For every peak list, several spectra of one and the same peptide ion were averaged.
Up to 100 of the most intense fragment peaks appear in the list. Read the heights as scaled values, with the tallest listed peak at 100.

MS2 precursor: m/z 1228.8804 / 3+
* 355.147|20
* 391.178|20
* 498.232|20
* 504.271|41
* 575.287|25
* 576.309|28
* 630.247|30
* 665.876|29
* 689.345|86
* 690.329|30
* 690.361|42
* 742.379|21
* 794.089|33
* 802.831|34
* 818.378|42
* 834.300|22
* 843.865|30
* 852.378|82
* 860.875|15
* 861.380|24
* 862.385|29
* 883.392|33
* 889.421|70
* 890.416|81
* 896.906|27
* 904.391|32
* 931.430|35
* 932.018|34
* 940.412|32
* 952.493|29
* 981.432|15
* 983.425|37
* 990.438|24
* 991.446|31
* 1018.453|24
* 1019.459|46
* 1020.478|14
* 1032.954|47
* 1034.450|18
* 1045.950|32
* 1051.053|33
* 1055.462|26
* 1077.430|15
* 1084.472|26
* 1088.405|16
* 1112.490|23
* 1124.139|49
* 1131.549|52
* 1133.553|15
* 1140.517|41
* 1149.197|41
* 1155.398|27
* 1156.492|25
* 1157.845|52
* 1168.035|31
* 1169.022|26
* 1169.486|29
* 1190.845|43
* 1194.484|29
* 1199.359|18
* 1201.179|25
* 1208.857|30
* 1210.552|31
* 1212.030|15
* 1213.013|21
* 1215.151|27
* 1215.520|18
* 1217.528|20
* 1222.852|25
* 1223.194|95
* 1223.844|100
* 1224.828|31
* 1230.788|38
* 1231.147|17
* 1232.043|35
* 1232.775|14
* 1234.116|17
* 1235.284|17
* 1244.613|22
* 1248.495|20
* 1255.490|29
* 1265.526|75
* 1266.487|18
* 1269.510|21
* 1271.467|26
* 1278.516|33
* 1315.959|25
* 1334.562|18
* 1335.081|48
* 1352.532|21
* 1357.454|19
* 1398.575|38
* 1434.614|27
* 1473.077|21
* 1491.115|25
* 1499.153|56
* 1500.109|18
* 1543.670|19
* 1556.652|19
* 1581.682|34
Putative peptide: DTVNPEQDHASASPATVSATEDNSELEAENALDEK - 0.99
Intensity explained: 35%
Stretches of unproven order: D1-S11, P14-V17, A19-T20, E21-D22, D33-K35
Fragment ions: 391.178 y3 +DEK; 504.271 y4 +L; 575.287 y5 +A; 689.345 y6 +N; 818.378 y7 +E; 889.421 y8 +A; 1018.453 y9 +E; 1131.549 y10 +L; 1210.552 y23^2+; 1194.484 b11; 1265.526 b12 +A; 1352.532 b13 +S; 860.875 b17^2+; 904.391 b18^2+ +S; 990.438 b20^2+ +AT; 1112.490 b22^2+ +ED; 1169.486 b23^2+ +N; 1213.013 b24^2+ +S; 1398.575 b27^2+ +ELE; 1248.495 b12-NH3; 1334.562 b13-H2O; 802.831 b16-NH3^2+; 852.378 b17-NH3^2+; 931.430 b19-NH3^2+; 981.432 b20-H2O^2+; 1045.950 b21-H2O^2+; 1222.852 precursor-H2O^3+; 1223.194 precursor-NH3^3+; 690.361 y6 iso1; 861.380 b17^2+ iso1

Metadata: The sample was obtained from Zea mays. Method used for fragmentation: CID.